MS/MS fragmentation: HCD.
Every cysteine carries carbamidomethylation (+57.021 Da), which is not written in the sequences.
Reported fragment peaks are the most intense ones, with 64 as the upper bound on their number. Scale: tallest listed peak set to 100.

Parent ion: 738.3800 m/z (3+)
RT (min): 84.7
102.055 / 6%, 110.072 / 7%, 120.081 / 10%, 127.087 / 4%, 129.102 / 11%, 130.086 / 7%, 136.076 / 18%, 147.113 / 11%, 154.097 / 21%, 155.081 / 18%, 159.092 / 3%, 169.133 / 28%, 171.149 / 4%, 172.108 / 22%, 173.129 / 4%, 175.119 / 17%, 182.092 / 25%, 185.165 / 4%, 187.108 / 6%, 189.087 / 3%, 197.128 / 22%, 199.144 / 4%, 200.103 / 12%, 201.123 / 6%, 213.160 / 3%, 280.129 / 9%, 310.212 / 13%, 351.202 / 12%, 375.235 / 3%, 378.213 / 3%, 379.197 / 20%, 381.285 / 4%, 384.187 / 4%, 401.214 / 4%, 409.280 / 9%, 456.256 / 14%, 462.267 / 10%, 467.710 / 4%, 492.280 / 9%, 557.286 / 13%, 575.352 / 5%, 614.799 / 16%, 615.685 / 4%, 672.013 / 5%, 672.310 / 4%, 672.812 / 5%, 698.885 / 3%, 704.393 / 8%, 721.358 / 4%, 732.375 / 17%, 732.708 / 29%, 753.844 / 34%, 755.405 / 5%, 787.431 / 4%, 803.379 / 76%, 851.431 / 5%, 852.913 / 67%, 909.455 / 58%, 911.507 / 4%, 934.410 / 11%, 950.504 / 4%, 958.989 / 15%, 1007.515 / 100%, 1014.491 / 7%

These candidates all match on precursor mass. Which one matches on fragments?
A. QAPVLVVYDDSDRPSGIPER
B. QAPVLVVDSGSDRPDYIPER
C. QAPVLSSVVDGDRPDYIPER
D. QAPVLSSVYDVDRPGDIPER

Select A (QAPVLVVYDDSDRPSGIPER). Count the b and y ions that match: 15 for A, 9 for B, 7 for C and 7 for D.

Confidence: secure, 99%
Peaks accounted for: y18^2 1007.515; y14^2 803.379; y15^2 852.913; y16^2 909.455; y13^2 753.844; parent-NH3^3 732.708; PV-CO internal 169.133; b2-H2O 182.092; PV internal 197.128; a2 172.108; b4-NH3 379.197; imm. Y 136.076; parent-H2O^3 732.375; y1 175.119; y11^2 614.799; y17^2 958.989; y8^2 456.256; PVL internal 310.212; y10^2 557.286; b2 200.103; b5-NH3 492.280; PVLV internal 409.280; b3-NH3 280.129; imm. E 102.055; y18^3 672.013; y7 755.405; y12^2 isotope 672.812; VV-CO internal 171.149; y3 401.214; y12^2 672.310; y3-NH3 384.187; VV internal 199.144; y8 911.507; b13-NH3^2 721.358; VL-CO internal 185.165; VL internal 213.160